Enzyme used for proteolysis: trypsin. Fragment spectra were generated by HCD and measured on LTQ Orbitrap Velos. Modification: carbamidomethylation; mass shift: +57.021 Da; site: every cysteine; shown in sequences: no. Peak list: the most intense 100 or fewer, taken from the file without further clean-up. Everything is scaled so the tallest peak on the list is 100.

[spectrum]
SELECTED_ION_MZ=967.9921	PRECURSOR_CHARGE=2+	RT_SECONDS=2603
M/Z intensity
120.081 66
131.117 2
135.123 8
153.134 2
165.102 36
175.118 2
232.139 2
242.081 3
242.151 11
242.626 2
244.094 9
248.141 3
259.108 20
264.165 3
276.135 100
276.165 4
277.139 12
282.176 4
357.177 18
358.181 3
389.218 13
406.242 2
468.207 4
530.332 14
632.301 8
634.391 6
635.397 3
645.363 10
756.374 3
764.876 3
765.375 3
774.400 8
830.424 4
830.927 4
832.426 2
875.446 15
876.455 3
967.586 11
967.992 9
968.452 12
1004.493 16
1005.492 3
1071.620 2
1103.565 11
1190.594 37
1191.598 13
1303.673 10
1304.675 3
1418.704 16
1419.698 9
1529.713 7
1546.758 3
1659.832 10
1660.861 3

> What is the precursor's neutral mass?
With 1.00728 as the proton mass, (m/z − 1.00728) × 2 = 1933.970 Da.

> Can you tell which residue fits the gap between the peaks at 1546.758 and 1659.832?
The spacing comes out at 113.074. That corresponds to leucine or isoleucine (L/I), residue mass 113.084.

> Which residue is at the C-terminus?
Lysine, K.

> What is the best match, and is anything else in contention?
* FQIQDISVETEDNK[Label:13C(6)]EK[Label:13C(6)]: 99%

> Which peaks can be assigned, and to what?
276.135: b2
120.081: imm F
1190.594: y10
259.108: b2-NH3
357.177: IQD internal
1004.493: y8
1418.704: y12
875.446: y7
530.332: y4
389.218: b3
1191.598: y10 isotope
277.139: b2 isotope
1103.565: y9
242.151: QI internal
1659.832: y14
645.363: y5
1303.673: y11
244.094: QD internal
1419.698: y12 isotope
967.992: p++
774.400: y6
135.123: y1-H2O
632.301: b5
1529.713: y13-NH3
830.424: y14++
282.176: y2
830.927: y14++ isotope
1304.675: y11 isotope
248.141: a2
1546.758: y13
1005.492: y8 isotope
876.455: y7 isotope
765.375: y13-NH3++
264.165: y2-H2O
764.876: y13-H2O++
358.181: IQD internal isotope
832.426: b7
153.134: y1

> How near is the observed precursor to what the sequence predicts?
Against the calculated m/z of 967.9909, the error is +1.3 ppm.

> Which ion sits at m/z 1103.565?
The identity of the m/z 1103.565 peak is y9: the last 9 residues (VETEDNKEK), charge 1+.

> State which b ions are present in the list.
b2, b3, b5 and b7.

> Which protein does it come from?
Spectrin beta chain, non-erythrocytic 1 (Sptbn1, Q62261), residues 157 to 172; it is shared, with other genes numbering 1.